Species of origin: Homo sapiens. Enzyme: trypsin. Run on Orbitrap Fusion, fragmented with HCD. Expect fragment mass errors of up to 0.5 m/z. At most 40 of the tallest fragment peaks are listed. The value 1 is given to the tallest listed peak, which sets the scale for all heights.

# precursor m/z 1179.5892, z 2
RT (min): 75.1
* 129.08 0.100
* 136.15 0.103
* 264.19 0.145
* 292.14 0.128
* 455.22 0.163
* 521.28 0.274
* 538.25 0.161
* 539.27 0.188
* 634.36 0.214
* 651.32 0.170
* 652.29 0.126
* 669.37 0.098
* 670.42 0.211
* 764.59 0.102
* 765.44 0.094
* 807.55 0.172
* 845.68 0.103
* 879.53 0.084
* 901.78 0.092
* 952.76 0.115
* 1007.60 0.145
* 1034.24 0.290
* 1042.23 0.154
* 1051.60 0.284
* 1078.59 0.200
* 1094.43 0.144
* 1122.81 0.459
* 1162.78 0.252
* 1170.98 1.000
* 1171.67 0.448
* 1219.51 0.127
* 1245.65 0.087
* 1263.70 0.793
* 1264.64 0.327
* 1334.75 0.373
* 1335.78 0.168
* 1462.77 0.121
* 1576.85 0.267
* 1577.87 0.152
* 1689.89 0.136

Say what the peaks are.
y5: 670.42
y6 +H: 807.55
y8 +ML: 1051.60
y10 +PD: 1263.70
y11 +A: 1334.75
y12 +Q: 1462.77
y13 +N: 1576.85
y14 +L: 1689.89
y14++: 845.68
y16++ +TL: 952.76
y17++ +Y: 1034.24
b2 +QY: 292.14
b3 +Y: 455.22
b5 +TL: 669.37
y1-H2O: 129.08
y10-H2O: 1245.65
b4-H2O: 538.25
b4-NH3: 539.27
b5-H2O: 651.32
b6-H2O: 764.59
b7-NH3: 879.53
b8-NH3: 1007.60
b9-NH3: 1078.59
a2: 264.19
precursor-H2O++: 1170.98
Imm-Y: 136.15
y10 iso1: 1264.64
y11 iso1: 1335.78
y13 iso1: 1577.87

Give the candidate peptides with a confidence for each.
QYYTLLNQAPDMLHRFYGK (prob. 0.99)

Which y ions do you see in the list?
y5, y6, y8, y10, y11, y12, y13, y14, y16 and y17.

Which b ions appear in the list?
b2, b3 and b5.

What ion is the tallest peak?
The peak at m/z 1170.98 is precursor-H2O++: the whole peptide after loss of water.